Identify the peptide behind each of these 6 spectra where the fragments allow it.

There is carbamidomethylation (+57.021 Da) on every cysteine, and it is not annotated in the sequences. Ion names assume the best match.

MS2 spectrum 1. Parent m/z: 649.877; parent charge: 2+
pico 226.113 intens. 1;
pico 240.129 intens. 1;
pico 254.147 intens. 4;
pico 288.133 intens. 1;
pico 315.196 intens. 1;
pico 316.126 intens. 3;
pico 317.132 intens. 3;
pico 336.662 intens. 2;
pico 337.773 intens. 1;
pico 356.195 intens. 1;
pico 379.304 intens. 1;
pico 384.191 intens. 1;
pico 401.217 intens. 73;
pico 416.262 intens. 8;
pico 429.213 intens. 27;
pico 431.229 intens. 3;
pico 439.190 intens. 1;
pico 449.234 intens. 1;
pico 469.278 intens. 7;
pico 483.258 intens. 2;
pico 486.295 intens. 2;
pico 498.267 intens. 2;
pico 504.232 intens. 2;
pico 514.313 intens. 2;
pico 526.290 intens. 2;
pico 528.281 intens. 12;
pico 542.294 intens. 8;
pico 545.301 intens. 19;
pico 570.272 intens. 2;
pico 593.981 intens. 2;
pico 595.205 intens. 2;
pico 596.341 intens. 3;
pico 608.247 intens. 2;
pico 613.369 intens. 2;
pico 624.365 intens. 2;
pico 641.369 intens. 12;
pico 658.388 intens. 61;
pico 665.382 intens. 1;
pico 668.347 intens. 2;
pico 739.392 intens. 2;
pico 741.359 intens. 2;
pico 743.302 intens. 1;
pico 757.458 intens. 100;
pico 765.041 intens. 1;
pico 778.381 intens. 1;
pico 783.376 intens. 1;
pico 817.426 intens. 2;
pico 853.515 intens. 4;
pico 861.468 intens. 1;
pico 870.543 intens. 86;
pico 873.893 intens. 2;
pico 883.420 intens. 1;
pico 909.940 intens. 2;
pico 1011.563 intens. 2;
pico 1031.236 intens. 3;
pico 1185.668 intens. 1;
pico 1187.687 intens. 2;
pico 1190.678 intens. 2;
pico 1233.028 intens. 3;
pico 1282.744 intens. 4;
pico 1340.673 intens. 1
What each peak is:
- 254.147: a3
- 401.217: a4
- 416.262: y3
- 429.213: b4
- 528.281: y4-NH3
- 542.294: b5
- 545.301: y4
- 613.369: a6
- 641.369: b6
- 658.388: y5
- 757.458: y6
- 853.515: y7-NH3
- 870.543: y7
- 1011.563: b9
- 1185.668: y10
Peptide: LD(-18.01)AFLVLEQLR [probable]
Chemical formula: C61H99N15O16
Calculated monoisotopic mass: 1297.7394 Da
Bond coverage: 7 of 10
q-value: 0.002
From protein: Myosin-11 (MYH11, P35749)

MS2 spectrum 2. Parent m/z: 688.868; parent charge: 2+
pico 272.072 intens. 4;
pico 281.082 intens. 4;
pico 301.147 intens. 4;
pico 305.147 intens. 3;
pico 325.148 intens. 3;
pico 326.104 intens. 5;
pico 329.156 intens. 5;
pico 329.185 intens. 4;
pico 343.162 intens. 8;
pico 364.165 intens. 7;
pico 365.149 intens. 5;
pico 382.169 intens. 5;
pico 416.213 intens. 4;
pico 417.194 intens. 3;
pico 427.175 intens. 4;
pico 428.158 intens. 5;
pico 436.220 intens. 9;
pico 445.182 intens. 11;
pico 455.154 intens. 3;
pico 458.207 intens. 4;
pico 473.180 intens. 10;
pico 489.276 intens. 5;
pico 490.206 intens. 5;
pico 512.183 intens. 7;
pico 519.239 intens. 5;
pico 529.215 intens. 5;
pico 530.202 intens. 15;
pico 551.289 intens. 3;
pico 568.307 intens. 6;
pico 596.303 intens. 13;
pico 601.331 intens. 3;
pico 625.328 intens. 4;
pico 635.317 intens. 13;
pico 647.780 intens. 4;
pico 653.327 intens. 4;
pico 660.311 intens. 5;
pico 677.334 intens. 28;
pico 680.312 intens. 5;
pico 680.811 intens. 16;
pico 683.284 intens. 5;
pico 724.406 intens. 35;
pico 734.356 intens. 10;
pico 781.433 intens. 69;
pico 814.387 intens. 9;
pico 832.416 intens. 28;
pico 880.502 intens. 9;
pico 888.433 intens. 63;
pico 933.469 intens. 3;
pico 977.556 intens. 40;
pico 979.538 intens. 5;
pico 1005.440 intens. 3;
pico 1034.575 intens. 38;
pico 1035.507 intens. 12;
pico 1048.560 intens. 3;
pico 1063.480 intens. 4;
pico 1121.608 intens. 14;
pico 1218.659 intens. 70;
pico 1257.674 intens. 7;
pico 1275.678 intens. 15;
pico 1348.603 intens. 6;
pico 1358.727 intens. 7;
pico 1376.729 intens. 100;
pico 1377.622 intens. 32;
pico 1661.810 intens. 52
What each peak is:
- 325.148: b4-H2O
- 343.162: b4
- 382.169: b5-H2O
- 489.276: y11(2+)
- 568.307: a7
- 596.303: b7
- 625.328: a8
- 635.317: b8-H2O
- 653.327: b8
- 724.406: y8
- 781.433: y9
- 880.502: y10
- 977.556: y11
- 1034.575: y12
- 1121.608: y13
- 1218.659: y14
- 1257.674: y15-H2O
- 1275.678: y15
- 1376.729: precursor
Peptide: TGPSGPVGPAGAVGPR [confident]
Chemical formula: C59H97N19O19
Calculated monoisotopic mass: 1375.7208 Da
Bond coverage: 8 of 15
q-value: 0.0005
From protein: Collagen alpha-2(I) chain (COL1A2, P08123)

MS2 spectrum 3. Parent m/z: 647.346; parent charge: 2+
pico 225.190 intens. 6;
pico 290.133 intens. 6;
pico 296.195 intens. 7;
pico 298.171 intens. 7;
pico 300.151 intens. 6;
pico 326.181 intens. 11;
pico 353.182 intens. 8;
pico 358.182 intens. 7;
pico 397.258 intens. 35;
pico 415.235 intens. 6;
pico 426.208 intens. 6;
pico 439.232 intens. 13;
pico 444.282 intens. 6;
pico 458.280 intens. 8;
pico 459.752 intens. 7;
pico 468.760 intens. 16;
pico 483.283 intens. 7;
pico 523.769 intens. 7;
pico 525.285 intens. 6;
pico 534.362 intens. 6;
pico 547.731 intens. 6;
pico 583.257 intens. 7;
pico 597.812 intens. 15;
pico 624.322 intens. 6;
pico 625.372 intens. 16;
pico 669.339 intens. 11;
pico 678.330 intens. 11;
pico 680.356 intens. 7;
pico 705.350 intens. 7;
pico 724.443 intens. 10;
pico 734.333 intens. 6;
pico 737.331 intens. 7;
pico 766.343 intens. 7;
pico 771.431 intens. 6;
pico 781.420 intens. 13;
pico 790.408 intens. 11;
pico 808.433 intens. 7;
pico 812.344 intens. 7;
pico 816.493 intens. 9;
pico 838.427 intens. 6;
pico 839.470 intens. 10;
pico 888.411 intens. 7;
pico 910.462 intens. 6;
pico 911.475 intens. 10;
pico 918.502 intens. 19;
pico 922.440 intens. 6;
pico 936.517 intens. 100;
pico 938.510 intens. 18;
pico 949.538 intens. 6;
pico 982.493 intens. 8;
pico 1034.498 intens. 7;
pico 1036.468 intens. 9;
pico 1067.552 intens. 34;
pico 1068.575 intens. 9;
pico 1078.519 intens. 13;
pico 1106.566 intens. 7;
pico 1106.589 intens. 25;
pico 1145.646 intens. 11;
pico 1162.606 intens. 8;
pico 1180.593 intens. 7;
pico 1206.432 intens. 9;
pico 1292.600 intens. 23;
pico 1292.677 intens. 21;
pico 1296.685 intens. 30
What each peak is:
- 358.182: b3
- 397.258: y3
- 459.752: y8-H2O(2+)
- 468.760: y8(2+)
- 525.285: y9-H2O(2+)
- 625.372: y5
- 669.339: b6
- 724.443: y6
- 766.343: b7-H2O
- 839.470: y7
- 918.502: y8-H2O
- 936.517: y8
- 1034.498: b9
- 1067.552: y9
Peptide: (+26.02)-ISMPDVDLHLK [likely]

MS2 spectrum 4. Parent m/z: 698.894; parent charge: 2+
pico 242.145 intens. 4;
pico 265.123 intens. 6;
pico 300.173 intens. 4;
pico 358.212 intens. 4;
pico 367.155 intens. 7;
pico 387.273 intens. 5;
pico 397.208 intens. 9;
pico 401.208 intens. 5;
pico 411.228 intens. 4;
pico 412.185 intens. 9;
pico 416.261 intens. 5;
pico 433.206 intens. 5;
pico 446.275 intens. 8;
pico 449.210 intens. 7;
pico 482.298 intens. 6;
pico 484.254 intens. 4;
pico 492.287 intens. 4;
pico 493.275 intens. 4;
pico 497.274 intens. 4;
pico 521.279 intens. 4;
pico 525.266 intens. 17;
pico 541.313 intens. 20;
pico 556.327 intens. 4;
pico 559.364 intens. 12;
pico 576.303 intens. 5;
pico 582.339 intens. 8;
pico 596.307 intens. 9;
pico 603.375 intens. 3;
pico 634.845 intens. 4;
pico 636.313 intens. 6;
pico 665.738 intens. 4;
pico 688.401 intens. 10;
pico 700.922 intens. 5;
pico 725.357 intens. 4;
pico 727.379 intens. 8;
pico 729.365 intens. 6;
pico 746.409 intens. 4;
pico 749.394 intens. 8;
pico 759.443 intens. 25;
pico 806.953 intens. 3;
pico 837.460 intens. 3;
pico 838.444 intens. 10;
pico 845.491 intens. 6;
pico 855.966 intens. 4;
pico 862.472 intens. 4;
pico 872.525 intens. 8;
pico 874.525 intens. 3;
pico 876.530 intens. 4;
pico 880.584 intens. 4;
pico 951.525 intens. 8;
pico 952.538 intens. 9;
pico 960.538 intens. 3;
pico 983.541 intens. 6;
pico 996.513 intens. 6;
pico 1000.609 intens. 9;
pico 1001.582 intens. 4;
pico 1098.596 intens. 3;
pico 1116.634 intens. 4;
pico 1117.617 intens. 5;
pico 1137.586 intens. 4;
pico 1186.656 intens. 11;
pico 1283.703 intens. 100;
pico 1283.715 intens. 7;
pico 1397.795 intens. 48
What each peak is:
- 300.173: internal-LW
- 397.208: b4
- 412.185: internal-PAN(+0.98)Q
- 446.275: y3
- 492.287: y8-NH3(2+)
- 497.274: a5
- 525.266: b5
- 559.364: y4
- 596.307: internal-PAN(+0.98)QLA
- 688.401: y5
- 759.443: y6
- 838.444: b8
- 872.525: y7
- 951.525: b9
- 983.541: y8-NH3
- 1098.596: y9-NH3
- 1137.586: b10
- 1186.656: y10
- 1283.703: y11
Peptide: IPAN(+0.98)QLAELWLK [likely]; alternatively IPANQ(+0.98)LAELWLK [unlikely]
From protein: Myoferlin (MYOF, Q9NZM1)

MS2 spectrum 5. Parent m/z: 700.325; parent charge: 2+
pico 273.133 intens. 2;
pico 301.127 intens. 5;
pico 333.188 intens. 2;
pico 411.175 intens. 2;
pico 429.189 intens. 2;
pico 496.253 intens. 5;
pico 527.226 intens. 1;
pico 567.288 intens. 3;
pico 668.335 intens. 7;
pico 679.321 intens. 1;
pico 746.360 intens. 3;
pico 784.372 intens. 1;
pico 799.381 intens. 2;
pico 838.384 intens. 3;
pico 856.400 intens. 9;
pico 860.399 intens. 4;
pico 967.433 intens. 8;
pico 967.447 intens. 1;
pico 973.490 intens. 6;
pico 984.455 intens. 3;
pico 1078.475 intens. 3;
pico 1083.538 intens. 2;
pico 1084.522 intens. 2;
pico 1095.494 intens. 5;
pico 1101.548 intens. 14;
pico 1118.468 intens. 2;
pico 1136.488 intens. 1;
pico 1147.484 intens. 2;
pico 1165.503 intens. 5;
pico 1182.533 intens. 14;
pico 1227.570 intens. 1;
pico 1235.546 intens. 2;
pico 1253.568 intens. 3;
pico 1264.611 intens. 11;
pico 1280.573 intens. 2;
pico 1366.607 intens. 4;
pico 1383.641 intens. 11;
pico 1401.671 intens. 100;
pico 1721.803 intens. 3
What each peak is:
- 333.188: y3
- 496.253: y4
- 527.226: b5-NH3
- 567.288: y5
- 668.335: y6
- 799.381: y7
- 838.384: y8-H2O
- 856.400: y8
- 967.433: y9-NH3
- 984.455: y9
- 1095.494: y10-NH3
- 1235.546: y12-NH3
Peptide: FAS(-18.01)QQGMTAYGTR [probable]
Chemical formula: C60H90N18O19S
Calculated monoisotopic mass: 1398.6350 Da
Bond coverage: 7 of 12
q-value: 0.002
From protein: Calponin-1 (CNN1, P51911)

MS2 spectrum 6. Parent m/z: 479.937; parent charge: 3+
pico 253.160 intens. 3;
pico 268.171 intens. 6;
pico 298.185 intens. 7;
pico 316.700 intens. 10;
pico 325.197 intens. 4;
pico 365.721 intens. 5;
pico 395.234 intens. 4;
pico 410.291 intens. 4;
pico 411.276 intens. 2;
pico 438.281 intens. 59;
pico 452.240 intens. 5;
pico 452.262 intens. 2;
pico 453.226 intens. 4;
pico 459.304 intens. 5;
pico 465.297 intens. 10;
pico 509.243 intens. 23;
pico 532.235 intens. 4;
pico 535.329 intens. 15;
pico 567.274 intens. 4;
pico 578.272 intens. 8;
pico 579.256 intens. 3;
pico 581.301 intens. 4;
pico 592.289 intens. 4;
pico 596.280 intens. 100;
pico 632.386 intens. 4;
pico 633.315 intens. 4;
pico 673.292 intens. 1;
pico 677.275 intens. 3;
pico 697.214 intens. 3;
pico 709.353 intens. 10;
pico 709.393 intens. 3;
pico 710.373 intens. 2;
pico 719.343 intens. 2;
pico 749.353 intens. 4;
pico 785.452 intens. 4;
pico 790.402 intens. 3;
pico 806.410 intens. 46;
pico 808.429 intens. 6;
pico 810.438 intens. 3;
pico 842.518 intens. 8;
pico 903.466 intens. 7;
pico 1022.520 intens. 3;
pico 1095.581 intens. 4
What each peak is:
- 268.171: b5(2+)
- 316.700: b6(2+)
- 325.197: internal-RPA
- 438.281: b4
- 452.240: y9(2+)
- 509.243: y5
- 535.329: b5
- 578.272: y6-H2O
- 579.256: y6-NH3
- 596.280: y6
- 632.386: b6
- 709.353: y7
- 806.410: y8
- 842.518: b8
- 903.466: y9
Peptide: LRPAPPPISGGGYR [probable]
Chemical formula: C65H104N20O17
Calculated monoisotopic mass: 1436.7888 Da
Bond coverage: 6 of 13
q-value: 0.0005
From protein: Fibrinogen beta chain (FGB, P02675)

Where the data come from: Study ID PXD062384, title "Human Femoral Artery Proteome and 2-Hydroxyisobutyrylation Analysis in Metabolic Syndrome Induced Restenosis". The sample was obtained from Homo sapiens. Protease: trypsin. Spectrometer: timsTOF Pro. Fragments with a clear isotope pattern were recalculated as singly charged ions.